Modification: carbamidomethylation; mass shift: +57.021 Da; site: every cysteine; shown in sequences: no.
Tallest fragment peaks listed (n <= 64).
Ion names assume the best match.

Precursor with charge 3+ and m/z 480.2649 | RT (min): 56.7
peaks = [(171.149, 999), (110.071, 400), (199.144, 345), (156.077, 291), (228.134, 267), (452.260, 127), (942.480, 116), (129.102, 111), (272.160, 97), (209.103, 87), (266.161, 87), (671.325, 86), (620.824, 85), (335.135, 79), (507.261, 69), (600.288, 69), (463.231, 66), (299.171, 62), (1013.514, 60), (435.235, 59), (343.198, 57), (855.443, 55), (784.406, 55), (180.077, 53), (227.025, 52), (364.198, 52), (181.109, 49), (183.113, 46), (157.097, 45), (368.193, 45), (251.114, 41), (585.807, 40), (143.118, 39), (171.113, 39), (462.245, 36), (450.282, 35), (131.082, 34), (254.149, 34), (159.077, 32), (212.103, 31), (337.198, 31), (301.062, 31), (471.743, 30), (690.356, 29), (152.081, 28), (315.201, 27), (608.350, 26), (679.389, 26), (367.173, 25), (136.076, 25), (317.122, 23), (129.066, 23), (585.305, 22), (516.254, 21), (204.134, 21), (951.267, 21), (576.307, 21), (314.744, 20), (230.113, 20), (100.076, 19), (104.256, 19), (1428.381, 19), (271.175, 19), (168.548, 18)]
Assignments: 335.135: y2, 463.231: y3, 600.288: y4, 671.325: y5, 784.406: y6, 855.443: y7, 942.480: y8, 471.743: y8 2+, 1013.514: y9, 507.261: y9 2+, 585.305: y11 2+, 620.824: y12 2+, 199.144: b2, 317.122: y2-H2O, 171.149: a2, 129.066: AG internal, 129.102: GV-CO internal, 131.082: AS-CO internal, 143.118: VA-CO internal, 157.097: GV internal, 159.077: AS internal, 171.113: VA internal, 181.109: AH-CO internal, 209.103: AH internal, 212.103: ASA-H2O internal, 228.134: VAG internal, 230.113: ASA internal, 254.149: SAL-H2O internal, 266.161: HK internal, 272.160: SAL internal, 299.171: AGVA internal, 337.198: AHK internal, 343.198: ASAL internal, 450.282: LAHK internal, 110.071: immonium H, 136.076: immonium Y
First choice: VVAGVASALAHKYH[Oxidation]
Confidence in the match: doubtful
Competing matches: none found

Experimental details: The origin of the sample is Rattus norvegicus. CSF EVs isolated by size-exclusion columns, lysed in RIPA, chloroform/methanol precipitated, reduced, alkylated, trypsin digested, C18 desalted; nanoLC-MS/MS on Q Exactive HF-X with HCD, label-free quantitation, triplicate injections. Sample conditions: strain: Wistar; material: cerebrospinal fluid extracellular vesicles; extract: size-exclusion EV isolation, RIPA lysis, tryptic digest. The peptides come from proteins digested with trypsin. The peptides were measured on Q Exactive HF-X.